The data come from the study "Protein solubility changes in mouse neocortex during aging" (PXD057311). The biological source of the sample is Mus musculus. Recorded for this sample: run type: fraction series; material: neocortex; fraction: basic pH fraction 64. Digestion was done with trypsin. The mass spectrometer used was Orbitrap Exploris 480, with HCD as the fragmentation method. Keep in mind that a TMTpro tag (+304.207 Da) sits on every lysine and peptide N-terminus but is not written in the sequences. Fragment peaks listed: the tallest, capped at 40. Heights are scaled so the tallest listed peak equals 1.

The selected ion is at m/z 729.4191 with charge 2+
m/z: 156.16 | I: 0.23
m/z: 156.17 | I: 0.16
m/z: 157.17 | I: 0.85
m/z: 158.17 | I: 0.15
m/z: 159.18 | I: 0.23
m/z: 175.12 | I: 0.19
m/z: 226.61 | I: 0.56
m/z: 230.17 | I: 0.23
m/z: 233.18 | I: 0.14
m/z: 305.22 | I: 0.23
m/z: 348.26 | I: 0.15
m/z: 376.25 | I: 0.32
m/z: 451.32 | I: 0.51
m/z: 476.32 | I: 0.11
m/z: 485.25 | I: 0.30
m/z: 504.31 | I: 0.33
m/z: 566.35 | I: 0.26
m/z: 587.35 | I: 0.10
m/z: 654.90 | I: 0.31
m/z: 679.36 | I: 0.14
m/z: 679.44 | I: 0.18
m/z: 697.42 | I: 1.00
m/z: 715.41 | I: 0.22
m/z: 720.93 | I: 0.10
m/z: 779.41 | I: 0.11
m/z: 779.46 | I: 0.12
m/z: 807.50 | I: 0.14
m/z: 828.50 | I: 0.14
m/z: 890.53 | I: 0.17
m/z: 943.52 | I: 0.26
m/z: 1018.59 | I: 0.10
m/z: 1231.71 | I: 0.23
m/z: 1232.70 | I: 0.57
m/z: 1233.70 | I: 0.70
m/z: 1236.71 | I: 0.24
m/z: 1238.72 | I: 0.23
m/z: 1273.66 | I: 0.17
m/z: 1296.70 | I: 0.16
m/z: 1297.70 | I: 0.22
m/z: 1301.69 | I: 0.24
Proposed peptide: AQM[Oxidation]QIDK - high
Modified residues: oxidation on M3; Calculated monoisotopic mass: 1456.8205 Da; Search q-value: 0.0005; Order not fixed by the main ion series: none
Fragment annotation: tag ion = 305.22; a1 = 348.26; b1 = 376.25; y1 = 451.32; a2 = 476.32; b2 = 504.31; y2 = 566.35; b3-CH4SO = 587.35; y3 = 679.44; p-CH4SO++ = 697.42; b4-CH4SO = 715.41; b4 = 779.41; y4 = 807.50; b5-CH4SO = 828.50; y5-CH4SO = 890.53; b6-CH4SO = 943.52; y6-CH4SO = 1018.59